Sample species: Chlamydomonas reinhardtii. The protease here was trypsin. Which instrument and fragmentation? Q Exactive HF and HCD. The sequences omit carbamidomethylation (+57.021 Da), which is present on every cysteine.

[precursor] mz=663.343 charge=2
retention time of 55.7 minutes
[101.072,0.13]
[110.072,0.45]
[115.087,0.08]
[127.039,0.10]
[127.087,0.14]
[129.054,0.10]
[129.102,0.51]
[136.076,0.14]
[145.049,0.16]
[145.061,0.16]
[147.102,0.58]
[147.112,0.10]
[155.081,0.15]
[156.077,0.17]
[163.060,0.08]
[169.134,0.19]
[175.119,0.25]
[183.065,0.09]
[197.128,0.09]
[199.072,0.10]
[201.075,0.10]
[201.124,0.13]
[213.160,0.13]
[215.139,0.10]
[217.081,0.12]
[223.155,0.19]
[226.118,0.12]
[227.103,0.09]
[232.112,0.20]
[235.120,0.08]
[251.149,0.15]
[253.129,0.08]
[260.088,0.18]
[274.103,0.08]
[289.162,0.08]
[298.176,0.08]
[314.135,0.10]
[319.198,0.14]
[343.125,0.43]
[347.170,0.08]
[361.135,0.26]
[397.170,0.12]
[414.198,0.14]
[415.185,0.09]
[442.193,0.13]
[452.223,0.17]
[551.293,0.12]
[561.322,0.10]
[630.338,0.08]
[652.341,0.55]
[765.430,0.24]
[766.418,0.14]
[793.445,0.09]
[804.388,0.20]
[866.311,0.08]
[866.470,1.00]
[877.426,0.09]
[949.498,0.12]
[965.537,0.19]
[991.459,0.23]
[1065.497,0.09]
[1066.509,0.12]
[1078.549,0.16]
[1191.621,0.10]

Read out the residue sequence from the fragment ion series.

The neutral mass is 1324.671 Da for the 2+ precursor at m/z 663.343.

y ladder, read from the C-terminal end, beginning with water plus a proton (19.018):
y1 175.119: +156.101 = R
y2 289.162: +114.043 = N
y3 452.223: +163.061 = Y
y4 551.293: +99.070 = V
y5 652.341: +101.048 = T
y6 765.430: +113.089 = L/I
y7 866.470: +101.040 = T
y8 965.537: +99.067 = V
Last y ion to MH+: 360.14 = a gap that this step does not resolve

Stepping through the b ions from the N-terminus, beginning from a proton (1.007):
b2 145.061: +144.054 = a gap that fits G + S (order open)
b3 260.088: +115.027 = D
b4 361.135: +101.047 = T

Combined: {144.054}DTVTLTVYNR. These steps give only the mass of each gap. Leu and Ile weigh the same, so both are written L.

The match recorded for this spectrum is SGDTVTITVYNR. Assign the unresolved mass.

The gap of 144.054 is SG, calculated 144.053.
Calculated mass 1324.662 Da; observed 1324.671 Da.

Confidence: 99%
Annotation: 136.076 [imm(Y)]; 145.061 [b2]; 175.119 [y1]; 260.088 [b3]; 274.103 [GDT internal]; 289.162 [y2]; 343.125 [b4-H2O]; 361.135 [b4]; 442.193 [b5-H2O]; 452.223 [y3]; 551.293 [y4]; 652.341 [y5]; 765.430 [y6]; 866.470 [y7]; 965.537 [y8]